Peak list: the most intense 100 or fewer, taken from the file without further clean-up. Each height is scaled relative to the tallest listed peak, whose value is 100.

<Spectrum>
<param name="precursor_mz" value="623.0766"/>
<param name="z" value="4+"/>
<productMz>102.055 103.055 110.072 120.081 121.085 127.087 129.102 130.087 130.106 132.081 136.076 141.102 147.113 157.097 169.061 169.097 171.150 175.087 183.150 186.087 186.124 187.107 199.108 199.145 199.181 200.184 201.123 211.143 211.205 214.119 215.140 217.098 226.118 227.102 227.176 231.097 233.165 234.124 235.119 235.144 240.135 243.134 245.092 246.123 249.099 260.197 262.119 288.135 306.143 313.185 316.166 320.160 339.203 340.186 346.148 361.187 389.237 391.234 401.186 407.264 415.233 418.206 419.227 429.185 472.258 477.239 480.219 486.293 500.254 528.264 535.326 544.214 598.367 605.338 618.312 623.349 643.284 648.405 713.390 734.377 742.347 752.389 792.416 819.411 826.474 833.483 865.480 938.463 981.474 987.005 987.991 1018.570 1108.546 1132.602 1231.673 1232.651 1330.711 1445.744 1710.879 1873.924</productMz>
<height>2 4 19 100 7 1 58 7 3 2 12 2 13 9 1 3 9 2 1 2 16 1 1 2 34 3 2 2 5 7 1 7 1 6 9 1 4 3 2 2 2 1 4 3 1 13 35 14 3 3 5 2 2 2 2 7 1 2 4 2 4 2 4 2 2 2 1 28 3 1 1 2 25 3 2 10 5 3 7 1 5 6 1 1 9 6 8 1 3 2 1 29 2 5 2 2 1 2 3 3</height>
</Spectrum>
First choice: GVFNVVYGAHDVVN[Ammonia-loss]GILEHPEIK
Confidence: 0.55
Matched peaks: imm. F 120.081; a2 129.102; FN internal 262.119; IL-CO internal 199.181; y9-NH3 1018.570; y4 486.293; imm. H 110.072; NV-CO internal 186.124; y2 260.197; y1 147.113; imm. Y 136.076; IL internal 227.176; b2 157.097; VV-CO internal 171.150; y7 865.480; NV internal 214.119; imm. F isotope 121.085; y1-NH3 130.087; VFN internal 361.187; PE internal 227.102; y6 752.389; y10 1132.602; VVYG internal 419.227; b4-NH3 401.186; y17 1873.924; y16 1710.879; NVV internal 313.185; y5-H2O 605.338; IL-CO internal isotope 200.184; b5-NH3 500.254; FN-CO internal 234.124; a2 isotope 130.106; imm. E 102.055; y18++ 987.005; y13 1445.744; YGAH internal 429.185; PEI internal 340.186; VYG internal 320.160; b4 418.206; HP internal 235.119; VV internal 199.145; y11 1231.673; LE-CO internal 215.140; y12 1330.711; PE-CO internal 199.108; y3 389.237; y6-H2O 734.377; LE internal 243.134; b8-NH3 819.411

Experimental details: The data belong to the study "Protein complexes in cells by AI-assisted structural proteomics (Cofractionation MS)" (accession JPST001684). Sample: Bacillus subtilis subsp. subtilis str. 168. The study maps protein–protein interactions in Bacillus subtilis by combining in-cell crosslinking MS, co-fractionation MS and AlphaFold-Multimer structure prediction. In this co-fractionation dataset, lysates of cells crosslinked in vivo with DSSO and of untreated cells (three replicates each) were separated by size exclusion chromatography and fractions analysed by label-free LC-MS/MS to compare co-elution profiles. Recorded for this sample: strain: 168. Peptides were produced with trypsin as the protease. Spectra were acquired on Q Exactive.